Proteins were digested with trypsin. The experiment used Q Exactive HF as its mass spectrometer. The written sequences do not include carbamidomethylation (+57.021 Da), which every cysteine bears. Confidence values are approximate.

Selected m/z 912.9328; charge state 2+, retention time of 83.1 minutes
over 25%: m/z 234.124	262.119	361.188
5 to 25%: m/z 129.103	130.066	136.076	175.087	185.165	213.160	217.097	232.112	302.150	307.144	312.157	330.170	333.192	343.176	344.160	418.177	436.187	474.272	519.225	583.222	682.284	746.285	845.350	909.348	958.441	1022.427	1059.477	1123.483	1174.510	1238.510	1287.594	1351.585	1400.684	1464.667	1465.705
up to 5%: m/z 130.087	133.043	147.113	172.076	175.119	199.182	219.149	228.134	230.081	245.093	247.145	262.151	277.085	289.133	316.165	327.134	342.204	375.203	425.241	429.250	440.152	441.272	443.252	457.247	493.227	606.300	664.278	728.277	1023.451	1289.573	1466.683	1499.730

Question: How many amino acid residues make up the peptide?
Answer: It has 14 residues.

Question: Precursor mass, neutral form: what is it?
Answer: 1823.851 Da, which is the difference m/z − 1.00728 multiplied by 2.

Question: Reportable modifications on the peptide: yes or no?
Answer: Yes - oxidation on M11.

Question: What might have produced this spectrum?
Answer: NFVLLDTLYYM[Oxidation]ECK, probability 99%

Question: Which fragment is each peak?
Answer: 129.103 is y1-H2O, 130.087 is y1-NH3, 133.043 is imm C(cam), 136.076 is imm Y, 147.113 is y1, 185.165 is internal-VL-CO, 213.160 is internal-VL, 219.149 is internal-FV-CO, 234.124 is a2, 245.093 is b2-NH3, 247.145 is internal-FV, 262.119 is b2, 277.085 is internal-M[Oxidation]E, 289.133 is y2-H2O, 307.144 is y2, 327.134 is internal-YY, 333.192 is a3, 342.204 is internal-LLD, 343.176 is b3-H2O, 344.160 is b3-NH3, 361.188 is b3, 418.177 is y3-H2O, 436.187 is y3, 440.152 is internal-YM[Oxidation]E, 441.272 is internal-VLLD, 443.252 is internal-LLDT, 457.247 is b4-NH3, 474.272 is b4, 493.227 is internal-DTLY, 519.225 is y4-CH4SO, 583.222 is y4, 682.284 is y5-CH4SO, 728.277 is y5-H2O, 746.285 is y5, 845.350 is y6-CH4SO, 909.348 is y6, 958.441 is y7-CH4SO, 1022.427 is y7, 1059.477 is y8-CH4SO, 1123.483 is y8, 1174.510 is y9-CH4SO, 1238.510 is y9, 1287.594 is y10-CH4SO, 1351.585 is y10, 1400.684 is y11-CH4SO, 1464.667 is y11

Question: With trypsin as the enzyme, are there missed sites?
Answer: The peptide contains none.

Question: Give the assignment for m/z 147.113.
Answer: The identity of the m/z 147.113 peak is y1: the last residue (K), charge 1+.